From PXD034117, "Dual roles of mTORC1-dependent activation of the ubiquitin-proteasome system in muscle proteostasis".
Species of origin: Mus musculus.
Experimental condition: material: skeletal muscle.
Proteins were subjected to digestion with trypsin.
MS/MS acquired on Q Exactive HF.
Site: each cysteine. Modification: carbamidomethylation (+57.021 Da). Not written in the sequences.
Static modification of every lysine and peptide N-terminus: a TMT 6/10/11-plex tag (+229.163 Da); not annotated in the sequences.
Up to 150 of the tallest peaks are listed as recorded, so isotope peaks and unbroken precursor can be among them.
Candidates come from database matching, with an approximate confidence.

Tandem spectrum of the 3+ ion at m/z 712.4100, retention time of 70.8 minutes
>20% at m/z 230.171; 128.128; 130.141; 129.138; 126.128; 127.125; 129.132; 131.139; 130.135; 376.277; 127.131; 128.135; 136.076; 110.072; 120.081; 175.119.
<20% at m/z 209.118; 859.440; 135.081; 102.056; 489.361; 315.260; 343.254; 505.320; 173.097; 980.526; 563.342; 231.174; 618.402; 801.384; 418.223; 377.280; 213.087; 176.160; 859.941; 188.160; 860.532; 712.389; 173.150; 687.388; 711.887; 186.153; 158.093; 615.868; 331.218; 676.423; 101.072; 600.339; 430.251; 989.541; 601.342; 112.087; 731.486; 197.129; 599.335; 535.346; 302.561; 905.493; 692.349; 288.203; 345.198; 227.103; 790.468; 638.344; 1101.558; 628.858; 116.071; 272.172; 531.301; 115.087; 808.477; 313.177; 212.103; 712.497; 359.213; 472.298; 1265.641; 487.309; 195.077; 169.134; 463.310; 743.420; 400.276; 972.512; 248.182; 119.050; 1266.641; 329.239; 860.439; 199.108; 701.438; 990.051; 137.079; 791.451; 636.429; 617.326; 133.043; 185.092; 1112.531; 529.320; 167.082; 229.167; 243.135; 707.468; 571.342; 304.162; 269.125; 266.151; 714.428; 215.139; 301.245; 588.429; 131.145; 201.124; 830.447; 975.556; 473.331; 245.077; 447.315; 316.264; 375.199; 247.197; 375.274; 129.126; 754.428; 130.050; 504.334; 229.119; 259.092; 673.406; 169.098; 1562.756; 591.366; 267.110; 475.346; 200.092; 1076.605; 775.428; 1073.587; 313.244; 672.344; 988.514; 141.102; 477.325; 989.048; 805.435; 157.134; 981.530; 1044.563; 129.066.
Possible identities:
1) IGYLNDRVDELLEK	99%
Molecular formula: C90[13C]8H161N21[15N]2O29
Monoisotopic mass: 2134.2040 Da
Mass error: +2.0 ppm
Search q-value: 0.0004
Taxon: Mus musculus
Fragment matches: {"102.056": "imm. E", "112.087": "imm. R-NH3", "126.128": "reporter ion", "127.125": "reporter ion", "127.131": "reporter ion", "128.128": "reporter ion", "128.135": "reporter ion", "129.126": "reporter ion", "129.132": "reporter ion", "129.138": "reporter ion", "130.135": "reporter ion", "130.141": "reporter ion", "131.139": "reporter ion", "131.145": "reporter ion", "136.076": "imm. Y", "137.079": "imm. Y M+1", "230.171": "intact tag", "231.174": "intact tag M+1", "315.260": "a(1)", "316.264": "a(1) M+1", "343.254": "b(1)", "376.277": "y(1)", "377.280": "y(1) M+1", "400.276": "b(2)", "487.309": "y(2)-H2O", "505.320": "y(2)", "531.301": "b(7)^2+", "535.346": "a(3)", "563.342": "b(3)", "615.868": "y(8)^2+", "618.402": "y(3)", "638.344": "b(9)^2+", "676.423": "b(4)", "731.486": "y(4)", "790.468": "b(5)", "860.532": "y(5)", "905.493": "b(6)", "975.556": "y(6)", "1044.563": "b(7)-NH3"}
Probably co-isolated: DLAVDSASPVYQAVIK (3+), giving y(2) 489.361, b(3) 529.320, y(3) 588.429, b(5) 743.420, b(6) 830.447, b(8) 988.514